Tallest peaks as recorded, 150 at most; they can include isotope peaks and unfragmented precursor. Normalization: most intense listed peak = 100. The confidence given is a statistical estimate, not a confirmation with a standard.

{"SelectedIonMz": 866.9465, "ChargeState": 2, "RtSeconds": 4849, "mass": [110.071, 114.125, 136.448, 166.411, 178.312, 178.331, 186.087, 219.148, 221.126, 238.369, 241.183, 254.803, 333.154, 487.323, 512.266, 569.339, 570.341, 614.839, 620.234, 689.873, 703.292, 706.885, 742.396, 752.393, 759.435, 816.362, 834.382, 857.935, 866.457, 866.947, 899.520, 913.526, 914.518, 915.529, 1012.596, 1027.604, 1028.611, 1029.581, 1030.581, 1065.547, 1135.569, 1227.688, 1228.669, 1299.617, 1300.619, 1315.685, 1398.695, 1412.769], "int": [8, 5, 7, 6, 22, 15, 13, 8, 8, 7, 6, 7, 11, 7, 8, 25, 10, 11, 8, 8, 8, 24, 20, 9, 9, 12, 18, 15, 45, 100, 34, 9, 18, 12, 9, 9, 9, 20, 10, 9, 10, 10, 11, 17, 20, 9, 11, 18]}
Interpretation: HGDYFTIPSLDVLQK [90%]
Modifications: none | Molecular formula: C80H121N19O24 | Cleavages seen: 4 of 14 | Measured neutral mass: 1731.878 Da | Residues the ladder does not order: H1-F5, P8-D11, V12-K15
Annotation: 110.071: immonium H, 487.323: y4, 620.234: b5, 703.292: b6-H2O, 816.362: b7-H2O, 834.382: b7, 857.935: precursor-H2O²⁺, 866.947: precursor²⁺, 899.520: y8, 1012.596: y9

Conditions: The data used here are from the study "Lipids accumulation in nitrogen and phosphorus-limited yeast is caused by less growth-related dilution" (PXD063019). The study covers Yarrowia lipolytica and Rhodotorula toruloides. The sample: strain: IFO0880; material: cells; method: label-free data-dependent acquisition, Orbitrap Fusion Lumos. Proteolytic enzyme: trypsin. MS2 fragmentation method: HCD.